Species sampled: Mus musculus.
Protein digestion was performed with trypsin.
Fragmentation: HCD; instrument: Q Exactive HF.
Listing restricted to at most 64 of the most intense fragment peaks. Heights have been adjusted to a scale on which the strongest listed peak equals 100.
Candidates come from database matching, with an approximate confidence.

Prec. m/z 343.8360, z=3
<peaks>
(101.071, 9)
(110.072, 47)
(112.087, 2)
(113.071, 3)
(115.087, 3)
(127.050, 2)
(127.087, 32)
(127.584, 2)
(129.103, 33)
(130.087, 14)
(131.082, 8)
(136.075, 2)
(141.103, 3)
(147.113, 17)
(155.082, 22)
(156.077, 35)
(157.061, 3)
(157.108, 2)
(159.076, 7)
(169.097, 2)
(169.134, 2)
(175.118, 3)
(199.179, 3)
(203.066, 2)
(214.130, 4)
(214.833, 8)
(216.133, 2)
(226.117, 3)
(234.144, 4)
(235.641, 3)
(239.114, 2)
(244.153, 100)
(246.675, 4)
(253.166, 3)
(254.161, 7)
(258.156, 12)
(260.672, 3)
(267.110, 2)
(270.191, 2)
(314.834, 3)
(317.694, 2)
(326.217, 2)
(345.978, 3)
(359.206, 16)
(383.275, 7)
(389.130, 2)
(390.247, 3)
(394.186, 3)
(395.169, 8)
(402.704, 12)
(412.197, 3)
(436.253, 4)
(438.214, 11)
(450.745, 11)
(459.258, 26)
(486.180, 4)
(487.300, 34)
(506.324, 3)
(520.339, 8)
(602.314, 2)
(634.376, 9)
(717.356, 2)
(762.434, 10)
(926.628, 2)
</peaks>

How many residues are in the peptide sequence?
It contains 10 residues.

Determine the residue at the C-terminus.
K (lysine).

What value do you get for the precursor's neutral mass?
1028.486 Da, found by subtracting 1.00728 from the m/z and multiplying the difference by 3.

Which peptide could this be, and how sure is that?
GPASDDPRSK
Conf.: 99%

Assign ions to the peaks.
imm R-NH3 112.087, a2 127.087, y1-H2O 129.103, y1-NH3 130.087, internal AS-CO 131.082, internal PA-CO 141.103, y1 147.113, b2 155.082, internal AS 159.076, internal PA 169.097, internal SD 203.066, y2-H2O 216.133, b3 226.117, y2 234.144, y4-NH3(2+) 235.641, y4(2+) 244.153, internal PR 254.161, internal ASDD 389.130, y3 390.247, y7-NH3(2+) 394.186, y8(2+) 438.214, internal PASDD 486.180, y4 487.300, y6 717.356

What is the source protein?
Protein kinase C beta type (Prkcb, P68404), residues 92 to 101.

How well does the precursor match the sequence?
Computed m/z 343.8368, giving -2.4 ppm error.

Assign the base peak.
Ion y4(2+) is the peak at m/z 244.153: the last 4 residues (PRSK), charge 2+.

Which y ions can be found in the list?
y1, y2, y3, y4, y6 and y8.